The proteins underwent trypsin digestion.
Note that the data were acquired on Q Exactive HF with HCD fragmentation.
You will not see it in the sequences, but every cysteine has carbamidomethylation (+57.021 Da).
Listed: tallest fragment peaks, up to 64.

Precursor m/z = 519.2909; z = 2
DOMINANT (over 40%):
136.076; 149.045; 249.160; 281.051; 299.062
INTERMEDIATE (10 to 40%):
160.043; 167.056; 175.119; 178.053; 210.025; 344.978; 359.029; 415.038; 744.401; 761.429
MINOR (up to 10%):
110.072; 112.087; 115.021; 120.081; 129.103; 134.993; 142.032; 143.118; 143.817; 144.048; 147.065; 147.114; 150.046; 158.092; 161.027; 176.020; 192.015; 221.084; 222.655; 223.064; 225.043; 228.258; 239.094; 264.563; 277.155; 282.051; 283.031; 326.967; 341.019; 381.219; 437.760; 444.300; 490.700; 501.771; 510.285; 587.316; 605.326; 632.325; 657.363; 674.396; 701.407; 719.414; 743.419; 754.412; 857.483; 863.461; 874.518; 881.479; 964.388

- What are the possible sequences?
  1) YISTELRR, very likely

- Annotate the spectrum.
  imm. R-NH3 112.087
imm. Y 136.076
y1-NH3 158.092
y1 175.119
a2 249.160
b2 277.155
y6++ 381.219
y7++ 437.760
y3 444.300
precursor-H2O++ 510.285
y5-NH3 657.363
y5 674.396
y6-H2O 743.419
y6-NH3 744.401
y6 761.429
y7-NH3 857.483
b7 863.461
y7 874.518

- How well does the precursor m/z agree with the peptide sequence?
  The error is +0.7 ppm, given a calculated m/z of 519.2905.

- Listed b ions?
  b2 and b7.

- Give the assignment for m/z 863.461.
  The ion b7 accounts for m/z 863.461: the first 7 residues (YISTELR), charge 1+.

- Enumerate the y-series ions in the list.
  y1, y3, y5, y6 and y7.